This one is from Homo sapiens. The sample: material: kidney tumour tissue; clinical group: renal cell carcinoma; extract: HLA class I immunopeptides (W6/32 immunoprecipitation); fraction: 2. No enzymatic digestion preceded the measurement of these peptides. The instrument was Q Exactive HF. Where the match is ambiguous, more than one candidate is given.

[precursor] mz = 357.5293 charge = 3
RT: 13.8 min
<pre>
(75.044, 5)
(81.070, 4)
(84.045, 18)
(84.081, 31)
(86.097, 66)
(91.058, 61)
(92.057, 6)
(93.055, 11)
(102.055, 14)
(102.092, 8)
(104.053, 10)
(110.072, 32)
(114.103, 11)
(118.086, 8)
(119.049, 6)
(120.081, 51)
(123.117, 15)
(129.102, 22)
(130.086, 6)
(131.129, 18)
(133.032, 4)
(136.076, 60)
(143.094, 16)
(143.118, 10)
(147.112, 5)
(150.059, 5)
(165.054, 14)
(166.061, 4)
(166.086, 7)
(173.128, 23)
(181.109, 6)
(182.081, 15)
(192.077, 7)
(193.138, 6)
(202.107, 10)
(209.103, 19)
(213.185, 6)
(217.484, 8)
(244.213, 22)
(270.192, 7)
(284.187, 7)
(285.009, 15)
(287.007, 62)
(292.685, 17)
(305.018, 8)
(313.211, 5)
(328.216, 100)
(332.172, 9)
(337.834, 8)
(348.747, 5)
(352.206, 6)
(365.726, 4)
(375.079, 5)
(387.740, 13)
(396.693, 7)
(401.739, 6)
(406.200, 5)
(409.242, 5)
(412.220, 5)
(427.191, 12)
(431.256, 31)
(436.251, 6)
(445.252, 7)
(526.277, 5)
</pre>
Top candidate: TRLGRFASY
ID confidence: 90%
Formula: C48H75N15O13 | Monoisotopic mass: 1069.5669 Da | Intensity explained: 22% | Bond coverage: 3 of 8 | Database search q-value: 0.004 | From protein: Rho GTPase-activating protein 35 (ARHGAP35, Q9NRY4) | Order not fixed by the main ion series: T1-R5, F6-A7
Fragment ions:
<pre>
(75.044, 5) (?)
(81.070, 4) (?)
(84.045, 18) (?)
(84.081, 31) (?)
(86.097, 66) (imm. L/I)
(91.058, 61) (?)
(92.057, 6) (?)
(93.055, 11) (?)
(102.055, 14) (?)
(102.092, 8) (?)
(104.053, 10) (?)
(110.072, 32) (?)
(114.103, 11) (?)
(118.086, 8) (?)
(119.049, 6) (?)
(120.081, 51) (imm. F)
(123.117, 15) (?)
(129.102, 22) (?)
(130.086, 6) (?)
(131.129, 18) (?)
(133.032, 4) (?)
(136.076, 60) (imm. Y)
(143.094, 16) (?)
(143.118, 10) (?)
(147.112, 5) (?)
(150.059, 5) (?)
(165.054, 14) (?)
(166.061, 4) (?)
(166.086, 7) (?)
(173.128, 23) (?)
(181.109, 6) (?)
(182.081, 15) (y(1))
(192.077, 7) (?)
(193.138, 6) (?)
(202.107, 10) (?)
(209.103, 19) (?)
(213.185, 6) (?)
(217.484, 8) (?)
(244.213, 22) (?)
(270.192, 7) (?)
(284.187, 7) (?)
(285.009, 15) (?)
(287.007, 62) (?)
(292.685, 17) (b(5)(2+))
(305.018, 8) (?)
(313.211, 5) (?)
(328.216, 100) (?)
(332.172, 9) (?)
(337.834, 8) (?)
(348.747, 5) (?)
(352.206, 6) (?)
(365.726, 4) (?)
(375.079, 5) (?)
(387.740, 13) (?)
(396.693, 7) (?)
(401.739, 6) (b(7)(2+))
(406.200, 5) (?)
(409.242, 5) (?)
(412.220, 5) (?)
(427.191, 12) (?)
(431.256, 31) (?)
(436.251, 6) (b(8)-18(2+))
(445.252, 7) (b(8)(2+))
(526.277, 5) (?)
</pre>